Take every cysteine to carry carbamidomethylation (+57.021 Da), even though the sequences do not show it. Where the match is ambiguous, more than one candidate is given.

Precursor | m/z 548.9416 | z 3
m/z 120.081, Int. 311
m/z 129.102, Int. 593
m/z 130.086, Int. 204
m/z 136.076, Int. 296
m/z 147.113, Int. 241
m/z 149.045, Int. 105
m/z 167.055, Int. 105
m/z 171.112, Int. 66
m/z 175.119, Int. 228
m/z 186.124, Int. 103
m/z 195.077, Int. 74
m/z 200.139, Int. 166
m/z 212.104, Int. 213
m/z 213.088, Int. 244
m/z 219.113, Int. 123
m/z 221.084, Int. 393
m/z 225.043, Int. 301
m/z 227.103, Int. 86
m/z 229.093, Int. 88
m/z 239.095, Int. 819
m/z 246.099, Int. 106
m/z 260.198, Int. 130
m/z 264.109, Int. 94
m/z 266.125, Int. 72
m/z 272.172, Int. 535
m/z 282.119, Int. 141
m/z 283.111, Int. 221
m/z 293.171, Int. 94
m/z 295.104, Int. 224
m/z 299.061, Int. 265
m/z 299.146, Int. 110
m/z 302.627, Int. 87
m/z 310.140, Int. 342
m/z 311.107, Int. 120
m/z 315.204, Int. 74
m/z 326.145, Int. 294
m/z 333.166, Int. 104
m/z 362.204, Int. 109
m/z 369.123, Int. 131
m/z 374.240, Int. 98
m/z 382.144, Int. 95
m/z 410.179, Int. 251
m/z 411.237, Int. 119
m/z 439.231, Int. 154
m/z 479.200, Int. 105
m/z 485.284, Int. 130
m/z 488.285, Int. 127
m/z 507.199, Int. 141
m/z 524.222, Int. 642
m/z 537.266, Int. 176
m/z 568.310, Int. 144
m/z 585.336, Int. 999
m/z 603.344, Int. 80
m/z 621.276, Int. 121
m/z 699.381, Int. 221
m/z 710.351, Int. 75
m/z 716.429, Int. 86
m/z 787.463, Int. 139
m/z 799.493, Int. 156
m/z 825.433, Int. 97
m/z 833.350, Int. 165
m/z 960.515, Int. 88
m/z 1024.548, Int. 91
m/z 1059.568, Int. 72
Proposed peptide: GSHQNPPDLNPNNLK (99%)
PTMs: none
Molecular formula: C69H109N23O24
Monoisotopic mass: 1643.8016 Da
Precursor error: +0.8 ppm
Intensity explained: 44%
Backbone bonds with an ion: 11 of 14
Precursor neutral mass: 1643.803 Da
Residues the ladder does not order: G1-H3, P7-D8
Fragment ions:
m/z 120.081, Int. 311 unassigned
m/z 129.102, Int. 593 y1-H2O
m/z 130.086, Int. 204 y1-NH3
m/z 136.076, Int. 296 unassigned
m/z 147.113, Int. 241 y1
m/z 149.045, Int. 105 unassigned
m/z 167.055, Int. 105 unassigned
m/z 171.112, Int. 66 unassigned
m/z 175.119, Int. 228 unassigned
m/z 186.124, Int. 103 unassigned
m/z 195.077, Int. 74 unassigned
m/z 200.139, Int. 166 unassigned
m/z 212.104, Int. 213 unassigned
m/z 213.088, Int. 244 unassigned
m/z 219.113, Int. 123 unassigned
m/z 221.084, Int. 393 unassigned
m/z 225.043, Int. 301 unassigned
m/z 227.103, Int. 86 unassigned
m/z 229.093, Int. 88 unassigned
m/z 239.095, Int. 819 unassigned
m/z 246.099, Int. 106 unassigned
m/z 260.198, Int. 130 y2
m/z 264.109, Int. 94 b3-H2O
m/z 266.125, Int. 72 unassigned
m/z 272.172, Int. 535 unassigned
m/z 282.119, Int. 141 b3
m/z 283.111, Int. 221 unassigned
m/z 293.171, Int. 94 y5²⁺
m/z 295.104, Int. 224 unassigned
m/z 299.061, Int. 265 unassigned
m/z 299.146, Int. 110 unassigned
m/z 302.627, Int. 87 b6-NH3²⁺
m/z 310.140, Int. 342 int. PPD
m/z 311.107, Int. 120 unassigned
m/z 315.204, Int. 74 unassigned
m/z 326.145, Int. 294 int. NPN
m/z 333.166, Int. 104 unassigned
m/z 362.204, Int. 109 unassigned
m/z 369.123, Int. 131 unassigned
m/z 374.240, Int. 98 y3
m/z 382.144, Int. 95 unassigned
m/z 410.179, Int. 251 b4
m/z 411.237, Int. 119 unassigned
m/z 439.231, Int. 154 int. LNPN
m/z 479.200, Int. 105 unassigned
m/z 485.284, Int. 130 unassigned
m/z 488.285, Int. 127 y4
m/z 507.199, Int. 141 b5-NH3
m/z 524.222, Int. 642 b5
m/z 537.266, Int. 176 int. PPDLN
m/z 568.310, Int. 144 y5-NH3
m/z 585.336, Int. 999 y5
m/z 603.344, Int. 80 unassigned
m/z 621.276, Int. 121 b6
m/z 699.381, Int. 221 y6
m/z 710.351, Int. 75 unassigned
m/z 716.429, Int. 86 unassigned
m/z 787.463, Int. 139 unassigned
m/z 799.493, Int. 156 unassigned
m/z 825.433, Int. 97 unassigned
m/z 833.350, Int. 165 b8
m/z 960.515, Int. 88 unassigned
m/z 1024.548, Int. 91 y9
m/z 1059.568, Int. 72 unassigned

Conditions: Sample conditions: organism: Clostridium kluyveri-dominated enrichment culture; material: cell pellet; medium: mineral medium. Enzyme used for proteolysis: trypsin. Tandem mass spectra were obtained on Q Exactive by means of HCD fragmentation.